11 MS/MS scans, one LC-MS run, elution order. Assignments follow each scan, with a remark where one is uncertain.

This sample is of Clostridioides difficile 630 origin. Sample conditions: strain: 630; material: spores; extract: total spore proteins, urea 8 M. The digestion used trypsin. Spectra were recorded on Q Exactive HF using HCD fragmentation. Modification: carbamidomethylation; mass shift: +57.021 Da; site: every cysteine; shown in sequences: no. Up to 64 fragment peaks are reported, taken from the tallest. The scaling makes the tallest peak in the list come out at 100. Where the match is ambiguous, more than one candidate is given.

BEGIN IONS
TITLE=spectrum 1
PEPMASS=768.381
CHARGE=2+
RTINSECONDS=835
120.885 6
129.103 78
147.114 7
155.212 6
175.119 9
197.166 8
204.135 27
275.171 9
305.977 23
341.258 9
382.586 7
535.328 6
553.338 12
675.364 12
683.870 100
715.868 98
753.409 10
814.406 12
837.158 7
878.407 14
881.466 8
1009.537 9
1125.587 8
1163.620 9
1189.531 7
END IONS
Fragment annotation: no assignments
Ranking: no confident match

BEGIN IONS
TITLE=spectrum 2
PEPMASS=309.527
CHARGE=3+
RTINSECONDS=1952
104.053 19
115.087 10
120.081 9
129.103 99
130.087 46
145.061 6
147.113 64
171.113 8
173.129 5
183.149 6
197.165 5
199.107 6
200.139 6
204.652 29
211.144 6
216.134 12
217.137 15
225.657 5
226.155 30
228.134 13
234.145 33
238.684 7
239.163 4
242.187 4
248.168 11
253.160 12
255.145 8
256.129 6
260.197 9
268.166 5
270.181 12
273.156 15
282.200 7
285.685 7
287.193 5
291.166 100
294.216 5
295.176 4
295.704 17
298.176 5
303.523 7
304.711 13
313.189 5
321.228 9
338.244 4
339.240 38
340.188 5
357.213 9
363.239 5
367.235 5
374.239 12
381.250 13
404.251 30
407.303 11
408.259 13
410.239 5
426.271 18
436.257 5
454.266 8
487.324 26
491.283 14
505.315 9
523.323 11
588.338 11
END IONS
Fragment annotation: 129.103 is y1-H2O, 130.087 is y1-NH3, 147.113 is y1, 242.187 is b2, 260.197 is y2, 303.523 is parent-H2O^3, 321.228 is b3-H2O, 339.240 is b3, 588.338 is y5
Ranking:
1. KIPQAELK (toss-up, 40%)
2. another sequence or form (toss-up, 60%)

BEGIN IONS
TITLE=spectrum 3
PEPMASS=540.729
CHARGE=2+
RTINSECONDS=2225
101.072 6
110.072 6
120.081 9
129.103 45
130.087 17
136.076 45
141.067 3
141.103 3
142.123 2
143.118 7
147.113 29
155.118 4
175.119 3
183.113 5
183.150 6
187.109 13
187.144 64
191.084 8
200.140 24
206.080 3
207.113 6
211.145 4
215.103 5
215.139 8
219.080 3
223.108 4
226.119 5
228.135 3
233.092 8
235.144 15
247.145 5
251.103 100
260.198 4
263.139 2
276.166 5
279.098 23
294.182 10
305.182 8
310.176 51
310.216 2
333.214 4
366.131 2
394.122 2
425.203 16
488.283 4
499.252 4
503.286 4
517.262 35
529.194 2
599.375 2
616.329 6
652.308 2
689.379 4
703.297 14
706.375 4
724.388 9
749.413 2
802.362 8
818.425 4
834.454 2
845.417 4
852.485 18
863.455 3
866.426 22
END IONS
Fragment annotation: 129.103 is y1-H2O, 130.087 is y1-NH3, 136.076 is immonium Y, 147.113 is y1, 235.144 is internal YV-CO, 251.103 is a2, 263.139 is internal YV, 279.098 is b2, 310.176 is y2, 394.122 is internal YDD, 425.203 is y3, 703.297 is y5, 802.362 is y6
Ranking:
1. DYVYDDYK (likely, 75%)
2. another sequence or form (long shot, 25%)

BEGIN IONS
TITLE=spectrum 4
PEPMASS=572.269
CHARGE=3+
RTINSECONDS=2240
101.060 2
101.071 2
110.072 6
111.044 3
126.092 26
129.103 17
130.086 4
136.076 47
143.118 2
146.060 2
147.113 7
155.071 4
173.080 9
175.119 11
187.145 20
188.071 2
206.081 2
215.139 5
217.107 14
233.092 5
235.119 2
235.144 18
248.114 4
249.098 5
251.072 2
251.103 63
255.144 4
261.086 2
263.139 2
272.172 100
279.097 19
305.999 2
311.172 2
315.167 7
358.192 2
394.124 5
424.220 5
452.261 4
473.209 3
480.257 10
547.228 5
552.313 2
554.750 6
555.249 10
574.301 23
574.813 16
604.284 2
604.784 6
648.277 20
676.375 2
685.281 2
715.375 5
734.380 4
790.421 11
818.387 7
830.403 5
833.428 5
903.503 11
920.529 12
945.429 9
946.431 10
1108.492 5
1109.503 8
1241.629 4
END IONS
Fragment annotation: no assignments
Ranking: unknown

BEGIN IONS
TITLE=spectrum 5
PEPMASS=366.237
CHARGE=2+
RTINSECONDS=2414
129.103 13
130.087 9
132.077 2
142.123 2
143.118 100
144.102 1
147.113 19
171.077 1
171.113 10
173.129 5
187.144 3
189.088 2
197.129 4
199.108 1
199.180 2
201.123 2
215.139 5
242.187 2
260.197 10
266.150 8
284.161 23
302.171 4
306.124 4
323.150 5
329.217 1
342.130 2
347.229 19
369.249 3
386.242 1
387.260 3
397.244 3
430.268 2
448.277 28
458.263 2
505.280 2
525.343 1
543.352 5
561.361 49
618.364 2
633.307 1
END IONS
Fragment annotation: 129.103 is y1-H2O, 130.087 is y1-NH3, 143.118 is a2, 147.113 is y1, 171.077 is internal TS-H2O, 171.113 is b2, 173.129 is internal SI-CO, 187.144 is internal IT-CO, 189.088 is internal TS, 197.129 is internal IT-H2O, 201.123 is internal SI, 215.139 is internal IT, 242.187 is y2-H2O, 260.197 is y2, 284.161 is internal ITS-H2O, 302.171 is internal ITS, 329.217 is y3-H2O, 347.229 is y3, 430.268 is y4-H2O, 448.277 is y4, 543.352 is y5-H2O, 561.361 is y5
Ranking:
1. GIITSIK (very likely, 95%)
Modified residues: none | Elemental formula: C33H62N8O10 | Calculated monoisotopic mass: 730.4589 Da | Cleavages seen: 5 of 6

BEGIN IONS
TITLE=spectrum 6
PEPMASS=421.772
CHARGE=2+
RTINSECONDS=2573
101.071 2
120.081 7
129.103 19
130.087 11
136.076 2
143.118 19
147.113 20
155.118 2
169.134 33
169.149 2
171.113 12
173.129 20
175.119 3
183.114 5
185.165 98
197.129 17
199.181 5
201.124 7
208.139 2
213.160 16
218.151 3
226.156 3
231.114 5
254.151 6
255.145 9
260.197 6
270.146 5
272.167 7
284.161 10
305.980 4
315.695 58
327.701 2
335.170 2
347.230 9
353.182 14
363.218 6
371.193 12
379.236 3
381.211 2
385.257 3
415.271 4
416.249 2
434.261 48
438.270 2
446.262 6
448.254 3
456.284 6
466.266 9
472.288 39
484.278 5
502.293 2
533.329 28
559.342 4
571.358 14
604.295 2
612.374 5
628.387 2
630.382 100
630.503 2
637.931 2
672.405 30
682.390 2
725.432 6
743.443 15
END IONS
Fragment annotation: 129.103 is y1-H2O, 130.087 is y1-NH3, 147.113 is y1, 169.134 is internal PV-CO, 173.129 is internal SL-CO, 183.114 is internal SL-H2O, 185.165 is a2, 197.129 is internal PV, 201.124 is internal SL, 213.160 is b2, 260.197 is y2, 284.161 is internal PVS, 315.695 is y6^2, 347.230 is y3, 371.193 is internal PVSS, 416.249 is y4-H2O, 434.261 is y4, 484.278 is internal PVSSL, 533.329 is y5, 612.374 is y6-H2O, 630.382 is y6
Ranking:
1. VIPVSSLK (near certain, 98%)
Modified residues: none | Elemental formula: C39H71N9O11 | Calculated monoisotopic mass: 841.5273 Da | Cleavages seen: 6 of 7

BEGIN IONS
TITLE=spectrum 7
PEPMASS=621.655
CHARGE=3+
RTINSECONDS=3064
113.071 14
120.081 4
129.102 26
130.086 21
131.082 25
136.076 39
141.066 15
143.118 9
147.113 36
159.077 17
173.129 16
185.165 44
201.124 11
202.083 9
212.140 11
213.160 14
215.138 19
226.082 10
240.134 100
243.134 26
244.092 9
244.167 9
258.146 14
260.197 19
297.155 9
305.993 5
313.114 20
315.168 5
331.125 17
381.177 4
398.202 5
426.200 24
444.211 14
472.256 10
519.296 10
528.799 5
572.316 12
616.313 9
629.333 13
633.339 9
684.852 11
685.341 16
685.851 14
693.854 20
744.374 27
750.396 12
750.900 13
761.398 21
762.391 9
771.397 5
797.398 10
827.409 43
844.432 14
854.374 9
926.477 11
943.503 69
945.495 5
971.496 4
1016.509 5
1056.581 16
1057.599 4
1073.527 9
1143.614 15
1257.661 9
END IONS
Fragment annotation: no assignments
Ranking: no confident match

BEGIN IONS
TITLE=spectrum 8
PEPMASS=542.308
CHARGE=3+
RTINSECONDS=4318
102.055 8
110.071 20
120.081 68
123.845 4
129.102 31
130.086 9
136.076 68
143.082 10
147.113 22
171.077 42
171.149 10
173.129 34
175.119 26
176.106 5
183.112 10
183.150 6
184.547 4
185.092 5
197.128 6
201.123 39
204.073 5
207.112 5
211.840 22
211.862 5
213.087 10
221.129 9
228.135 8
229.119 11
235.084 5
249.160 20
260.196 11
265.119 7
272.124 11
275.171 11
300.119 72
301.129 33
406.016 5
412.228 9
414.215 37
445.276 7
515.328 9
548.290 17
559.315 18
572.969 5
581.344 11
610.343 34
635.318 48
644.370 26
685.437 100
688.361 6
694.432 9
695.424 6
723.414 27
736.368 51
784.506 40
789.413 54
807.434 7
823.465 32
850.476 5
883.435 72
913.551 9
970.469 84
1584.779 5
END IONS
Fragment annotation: 102.055 is immonium E, 110.071 is immonium H, 129.102 is y1-H2O, 130.086 is y1-NH3, 136.076 is immonium Y, 147.113 is y1, 201.123 is y2-NH3, 228.135 is internal GLG, 275.171 is y3, 301.129 is b2, 414.215 is b3, 445.276 is y5, 559.315 is y6, 610.343 is b5, 688.361 is y7, 695.424 is a6, 723.414 is b6, 789.413 is y8
Ranking:
1. YHLPVIITENGLGAK (near certain, 99%)
Modified residues: none | Elemental formula: C75H121N19O21 | Calculated monoisotopic mass: 1623.8984 Da | Cleavages seen: 10 of 14

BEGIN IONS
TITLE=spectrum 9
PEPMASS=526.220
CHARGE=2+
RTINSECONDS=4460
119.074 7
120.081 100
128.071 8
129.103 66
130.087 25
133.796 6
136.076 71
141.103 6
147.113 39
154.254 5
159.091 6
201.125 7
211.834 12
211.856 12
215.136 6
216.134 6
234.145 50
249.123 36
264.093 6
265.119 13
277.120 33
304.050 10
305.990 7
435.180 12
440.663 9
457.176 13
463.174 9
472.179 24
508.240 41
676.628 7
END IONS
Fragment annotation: no assignments
Ranking: not identified

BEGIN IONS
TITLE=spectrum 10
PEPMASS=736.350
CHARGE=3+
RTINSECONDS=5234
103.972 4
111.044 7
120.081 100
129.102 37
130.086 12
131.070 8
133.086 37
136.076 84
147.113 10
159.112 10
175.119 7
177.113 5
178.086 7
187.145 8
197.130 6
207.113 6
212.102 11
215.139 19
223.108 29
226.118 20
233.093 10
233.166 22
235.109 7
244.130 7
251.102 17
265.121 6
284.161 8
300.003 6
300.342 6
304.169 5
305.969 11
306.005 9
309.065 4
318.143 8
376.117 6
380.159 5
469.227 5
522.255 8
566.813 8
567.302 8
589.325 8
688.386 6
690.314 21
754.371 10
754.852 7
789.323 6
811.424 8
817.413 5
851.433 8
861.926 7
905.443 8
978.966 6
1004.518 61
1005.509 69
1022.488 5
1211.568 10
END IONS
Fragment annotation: no assignments
Ranking: no confident match

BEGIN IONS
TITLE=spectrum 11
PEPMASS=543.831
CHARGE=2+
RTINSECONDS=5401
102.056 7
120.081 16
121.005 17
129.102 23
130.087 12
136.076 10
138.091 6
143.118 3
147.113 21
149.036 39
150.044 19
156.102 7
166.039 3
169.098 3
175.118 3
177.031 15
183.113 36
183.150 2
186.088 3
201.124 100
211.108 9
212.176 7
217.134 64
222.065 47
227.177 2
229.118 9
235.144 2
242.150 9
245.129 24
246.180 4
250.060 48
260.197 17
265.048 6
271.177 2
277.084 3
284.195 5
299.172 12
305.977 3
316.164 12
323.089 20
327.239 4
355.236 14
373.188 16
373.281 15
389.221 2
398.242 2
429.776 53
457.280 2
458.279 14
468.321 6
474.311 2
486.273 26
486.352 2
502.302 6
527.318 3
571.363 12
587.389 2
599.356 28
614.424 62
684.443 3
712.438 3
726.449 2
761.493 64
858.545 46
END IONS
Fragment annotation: 102.056 is a1, 120.081 is immonium F, 129.102 is y1-H2O, 130.087 is y1-NH3, 147.113 is y1, 201.124 is a2, 211.108 is b2-H2O, 217.134 is internal PF-CO, 227.177 is internal IL, 229.118 is b2, 242.150 is internal AGI, 245.129 is internal PF, 260.197 is y2, 284.195 is internal GIL, 316.164 is internal PFA, 355.236 is internal AGIL, 373.188 is internal PFAG, 373.281 is y3, 389.221 is internal FAGI, 429.776 is y8^2, 486.273 is internal PFAGI, 599.356 is internal PFAGIL, 614.424 is y6, 761.493 is y7, 858.545 is y8
Ranking:
1. EVPFAGILLK (very likely, 90%)
Modified residues: none | Elemental formula: C53H87N11O13 | Calculated monoisotopic mass: 1085.6485 Da | Cleavages seen: 6 of 9